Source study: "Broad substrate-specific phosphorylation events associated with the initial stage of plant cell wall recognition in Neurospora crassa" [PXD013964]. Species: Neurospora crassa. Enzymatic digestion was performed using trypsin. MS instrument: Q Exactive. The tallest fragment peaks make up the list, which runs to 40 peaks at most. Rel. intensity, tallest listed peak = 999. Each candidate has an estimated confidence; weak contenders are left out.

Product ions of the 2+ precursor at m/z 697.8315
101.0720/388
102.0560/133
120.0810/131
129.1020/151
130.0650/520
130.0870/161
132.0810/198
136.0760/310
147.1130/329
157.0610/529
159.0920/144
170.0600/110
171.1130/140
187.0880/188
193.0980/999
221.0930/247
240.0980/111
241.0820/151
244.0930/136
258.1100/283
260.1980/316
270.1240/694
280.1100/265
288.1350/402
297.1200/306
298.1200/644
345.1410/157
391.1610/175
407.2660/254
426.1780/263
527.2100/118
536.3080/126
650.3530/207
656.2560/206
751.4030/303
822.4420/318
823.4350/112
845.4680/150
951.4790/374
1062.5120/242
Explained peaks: y1 (147.1130), y2 (260.1980), y3 (407.2660), y4 (536.3080), y5 (650.3530), y6 (751.4030), y7 (822.4420), y8 (951.4790), y1-H2O (129.1020), y1-NH3 (130.0870), y9-NH3 (1062.5120), b2-H2O (298.1200), b3-H2O (426.1780), a1 (102.0560), a2 (288.1350), int TNE (345.1410), int NEF (391.1610), imm Q (101.0720), imm F (120.0810), imm W (159.0920)
Ranked matches:
1. EWQEATNEFLK - 99%
Elemental formula: C63H91N15O21
Calculated monoisotopic mass: 1393.6514 Da
Mass error: -2.1 ppm
Explained intensity: 47%
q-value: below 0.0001
Observed mass: 1393.648 Da
Stretches of unproven order: E1-Q3